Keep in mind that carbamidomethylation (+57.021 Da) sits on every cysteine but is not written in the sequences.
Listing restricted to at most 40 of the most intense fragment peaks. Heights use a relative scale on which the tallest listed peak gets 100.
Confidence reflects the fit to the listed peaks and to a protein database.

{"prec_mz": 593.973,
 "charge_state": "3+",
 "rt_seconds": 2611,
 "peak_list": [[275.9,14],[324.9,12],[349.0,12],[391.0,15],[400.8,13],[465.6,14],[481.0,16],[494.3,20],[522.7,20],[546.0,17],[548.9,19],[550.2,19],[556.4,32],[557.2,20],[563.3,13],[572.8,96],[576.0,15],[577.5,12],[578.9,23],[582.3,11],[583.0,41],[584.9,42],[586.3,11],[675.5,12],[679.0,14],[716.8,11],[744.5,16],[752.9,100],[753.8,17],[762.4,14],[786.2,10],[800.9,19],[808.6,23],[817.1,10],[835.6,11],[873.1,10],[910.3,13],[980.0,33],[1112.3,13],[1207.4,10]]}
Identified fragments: 400.8 y7++ | 752.9 y14++ | 817.1 y15++ +Q | 275.9 b2+ +M[Oxidation]Q | 391.0 b3+ +N[Deamidated] | 762.4 b7+ | 556.4 y5+ or b10++ | 808.6 b15-H2O++ or y15-NH3++
Matches:
- M[Oxidation]QN[Deamidated]GGWAFAMIPAIKK (confidence 50%)

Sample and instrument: Sample organism: Trichococcus patagoniensis. Experimental condition: strain: DSM 18806T; material: cells; treatment: growth at 30 °C; extract: French press lysate, in-gel tryptic digest; fraction: gel slice c. Proteins were proteolysed with trypsin. Peptides were fragmented with CID and the spectra were recorded on LTQ Orbitrap. MS2 resolution: low (0.5 m/z tolerance).